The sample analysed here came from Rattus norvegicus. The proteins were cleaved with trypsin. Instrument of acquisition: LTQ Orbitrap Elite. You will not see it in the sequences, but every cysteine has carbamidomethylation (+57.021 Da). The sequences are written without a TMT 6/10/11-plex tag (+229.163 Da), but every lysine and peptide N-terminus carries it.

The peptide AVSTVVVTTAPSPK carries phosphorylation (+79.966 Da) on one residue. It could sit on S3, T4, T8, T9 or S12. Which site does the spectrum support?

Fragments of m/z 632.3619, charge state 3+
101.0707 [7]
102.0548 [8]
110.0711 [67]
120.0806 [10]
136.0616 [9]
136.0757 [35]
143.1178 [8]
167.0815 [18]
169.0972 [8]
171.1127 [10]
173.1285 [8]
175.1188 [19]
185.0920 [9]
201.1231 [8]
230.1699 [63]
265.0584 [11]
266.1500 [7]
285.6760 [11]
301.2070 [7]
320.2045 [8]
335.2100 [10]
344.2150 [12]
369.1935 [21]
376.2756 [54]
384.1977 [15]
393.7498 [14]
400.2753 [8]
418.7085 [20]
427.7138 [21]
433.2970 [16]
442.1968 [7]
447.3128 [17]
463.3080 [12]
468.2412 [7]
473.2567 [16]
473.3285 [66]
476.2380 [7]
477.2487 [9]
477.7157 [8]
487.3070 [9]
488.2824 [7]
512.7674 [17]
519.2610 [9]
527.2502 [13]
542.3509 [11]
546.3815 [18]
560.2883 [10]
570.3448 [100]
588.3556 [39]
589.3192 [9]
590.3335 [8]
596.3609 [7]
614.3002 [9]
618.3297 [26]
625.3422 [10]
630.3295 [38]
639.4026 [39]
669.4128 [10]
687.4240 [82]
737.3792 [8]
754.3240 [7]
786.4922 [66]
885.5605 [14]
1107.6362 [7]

The peptide is AVSTVVVTTAPS(+79.97)PK, with the modification on S12. Judged by y4++ at 369.1935 and y4 at 737.3792, the fit is to S12 and not to T9. S12, not T8, is consistent with y4++ at 369.1935 and y4 at 737.3792. The signal assigned to b4 at 588.3556, b5 at 687.4240 and b6 at 786.4922 is compatible with S12 and not with T4.

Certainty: firm
Ion assignments:
169.0972 → int(AP)
173.1285 → int(TV-CO)
201.1231 → int(TV)
230.1699 → tag ion
265.0584 → int(PS(+79.97))
301.2070 → b1
320.2045 → y4-H3PO4++
369.1935 → y4++
376.2756 → y1
400.2753 → b2
473.3285 → y2
487.3070 → b3
542.3509 → y3-H3PO4
570.3448 → b4-H2O
588.3556 → b4
639.4026 → y4-H3PO4
669.4128 → b5-H2O
687.4240 → b5
737.3792 → y4
786.4922 → b6
885.5605 → b7